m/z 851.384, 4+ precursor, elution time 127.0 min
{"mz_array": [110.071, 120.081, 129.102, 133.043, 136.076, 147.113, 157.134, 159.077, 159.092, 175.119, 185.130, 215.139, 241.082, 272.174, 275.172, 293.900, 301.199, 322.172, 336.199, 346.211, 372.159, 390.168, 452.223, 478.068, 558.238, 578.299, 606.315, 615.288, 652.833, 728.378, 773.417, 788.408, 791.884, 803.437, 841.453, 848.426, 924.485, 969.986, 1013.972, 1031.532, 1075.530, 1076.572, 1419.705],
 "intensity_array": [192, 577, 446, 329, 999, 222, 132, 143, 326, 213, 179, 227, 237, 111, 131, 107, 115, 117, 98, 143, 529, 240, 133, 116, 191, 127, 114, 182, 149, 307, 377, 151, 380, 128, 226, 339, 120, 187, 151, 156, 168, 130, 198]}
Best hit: EIM(ox)WINDC(cam)EEEELLYDWSDKNTNIAQK
Estimated probability: 90%
Next best: nothing close
Modified residues: oxidation on M3 and carbamidomethylation on C8 | Formula: C147H220N36O53S2 | Calculated monoisotopic mass: 3401.5068 Da | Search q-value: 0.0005 | Taxon: Homo sapiens | Neutral mass: 3401.507 Da
Peaks accounted for:
| m/z | ion |
|---|---|
| 129.102 | y1-H2O |
| 133.043 | imm. C(cam) |
| 136.076 | imm. Y |
| 147.113 | y1 |
| 157.134 | internal IA-CO |
| 159.092 | imm. W |
| 185.130 | internal IA |
| 215.139 | a2 |
| 275.172 | y2 |
| 346.211 | y3 |
| 372.159 | b3-H2O |
| 390.168 | b3 |
| 558.238 | b4-H2O |
| 652.833 | y11²⁺ |
| 791.884 | y13²⁺ |
| 848.426 | y14²⁺ |
| 1031.532 | y9 |
| 1419.705 | y12 |

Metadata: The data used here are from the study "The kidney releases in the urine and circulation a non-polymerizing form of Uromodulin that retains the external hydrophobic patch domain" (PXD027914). Origin (species): Homo sapiens. Sample details: material: urine; method: Orbitrap Exploris 480, FAIMS 3 compensation voltages, 180 min gradient. Protein digestion was performed with trypsin. The experiment used HCD for fragmentation.